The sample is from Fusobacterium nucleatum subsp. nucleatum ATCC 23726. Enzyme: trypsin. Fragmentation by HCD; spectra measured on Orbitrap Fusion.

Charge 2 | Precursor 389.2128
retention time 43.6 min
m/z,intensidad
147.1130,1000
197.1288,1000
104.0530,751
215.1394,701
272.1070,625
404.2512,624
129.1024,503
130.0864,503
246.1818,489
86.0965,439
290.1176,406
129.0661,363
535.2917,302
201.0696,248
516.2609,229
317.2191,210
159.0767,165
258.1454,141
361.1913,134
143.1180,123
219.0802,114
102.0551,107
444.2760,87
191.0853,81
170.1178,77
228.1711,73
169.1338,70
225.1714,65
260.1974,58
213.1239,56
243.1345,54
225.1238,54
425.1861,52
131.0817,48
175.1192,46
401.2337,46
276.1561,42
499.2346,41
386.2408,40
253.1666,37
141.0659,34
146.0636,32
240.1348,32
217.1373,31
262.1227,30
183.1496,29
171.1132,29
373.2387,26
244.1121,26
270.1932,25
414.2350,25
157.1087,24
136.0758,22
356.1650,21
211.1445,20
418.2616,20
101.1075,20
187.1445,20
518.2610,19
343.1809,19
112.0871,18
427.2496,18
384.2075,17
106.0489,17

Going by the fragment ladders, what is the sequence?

The precursor at m/z 389.2128, charge 2+, has a neutral mass of 776.411 Da.

Series: y; read from: C-terminus; start: water plus a proton (19.018):
y1 147.1130: +128.0952 = K
y2 246.1818: +99.0688 = V
y3 317.2191: +71.0373 = A
y4 404.2512: +87.0321 = S
y5 535.2917: +131.0405 = M
Last y ion to whole peptide (MH+): 242.13 = tentatively E + L/I, or K + N, order unknown

Result: <gap 242.13>MSAVK, incomplete where a mass is shown.

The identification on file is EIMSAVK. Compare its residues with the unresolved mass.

EI accounts for the 242.13 gap (calc. 242.127).
The peptide's calculated mass is 776.410 Da.

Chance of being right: 99%
Assignments: 147.1130 [y1 +K], 246.1818 [y2 +V], 317.2191 [y3 +A], 404.2512 [y4 +S], 535.2917 [y5 +M], 243.1345 [b2 +EI], 129.1024 [y1-H2O], 130.0864 [y1-NH3], 228.1711 [y2-H2O], 386.2408 [y4-H2O], 518.2610 [y5-NH3], 225.1238 [b2-H2O], 356.1650 [b3-H2O], 102.0551 [a1], 215.1394 [a2], 131.0817 [int SA-CO], 141.0659 [int SA-H2O], 143.1180 [int AV-CO], 159.0767 [int SA], 171.1132 [int AV], 191.0853 [int MS-CO], 201.0696 [int MS-H2O], 219.0802 [int MS], 240.1348 [int SAV-H2O], 258.1454 [int SAV], 272.1070 [int MSA-H2O], 290.1176 [int MSA], 86.0965 [imm. L/I], 101.1075 [imm. K], 104.0530 [imm. M]